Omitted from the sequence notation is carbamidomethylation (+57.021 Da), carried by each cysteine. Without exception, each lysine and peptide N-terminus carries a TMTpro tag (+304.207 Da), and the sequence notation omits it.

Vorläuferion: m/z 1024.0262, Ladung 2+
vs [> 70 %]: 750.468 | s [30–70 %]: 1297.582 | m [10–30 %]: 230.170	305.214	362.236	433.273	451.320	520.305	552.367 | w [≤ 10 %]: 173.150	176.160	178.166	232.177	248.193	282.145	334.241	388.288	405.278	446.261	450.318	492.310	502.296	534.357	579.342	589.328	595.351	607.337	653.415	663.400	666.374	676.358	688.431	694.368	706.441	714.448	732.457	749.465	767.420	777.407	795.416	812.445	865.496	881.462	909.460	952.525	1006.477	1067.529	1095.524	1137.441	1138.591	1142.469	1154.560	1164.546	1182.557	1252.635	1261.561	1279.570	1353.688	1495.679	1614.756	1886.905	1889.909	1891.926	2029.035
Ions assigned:
| m/z | ion |
|---|---|
| 305.214 | tag ion |
| 334.241 | a1 |
| 362.236 | b1 |
| 405.278 | a2 |
| 433.273 | b2 |
| 451.320 | y1 |
| 492.310 | a3 |
| 502.296 | b3-H2O |
| 520.305 | b3 |
| 534.357 | y2-H2O |
| 552.367 | y2 |
| 579.342 | a4 |
| 589.328 | b4-H2O |
| 607.337 | b4 |
| 653.415 | y3 |
| 666.374 | a5 |
| 676.358 | b5-H2O |
| 694.368 | b5 |
| 732.457 | y4-H2O |
| 750.468 | y4 |
| 767.420 | a6 |
| 777.407 | b6-H2O |
| 795.416 | b6 |
| 865.496 | y5 |
| 881.462 | a7 |
| 909.460 | b7 |
| 952.525 | y6 |
| 1006.477 | b8-H2O |
| 1067.529 | a9 |
| 1095.524 | b9 |
| 1138.591 | y8 |
| 1154.560 | a10 |
| 1164.546 | b10-H2O |
| 1182.557 | b10 |
| 1252.635 | y9 |
| 1279.570 | b11-H2O |
| 1297.582 | b11 |
| 1353.688 | y10 |
| 1495.679 | b13 |
ID: GASSSTNDASDPTTK [firm, 99%]
Modifications: only the fixed ones
Backbone bonds with an ion: 13 of 14
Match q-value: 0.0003
Species: Homo sapiens
Neutral mass: 2046.038 Da
Order not fixed by the main ion series: D8-A9

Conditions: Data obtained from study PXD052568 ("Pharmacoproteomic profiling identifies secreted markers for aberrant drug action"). The sample derives from Homo sapiens. enzyme=trypsin.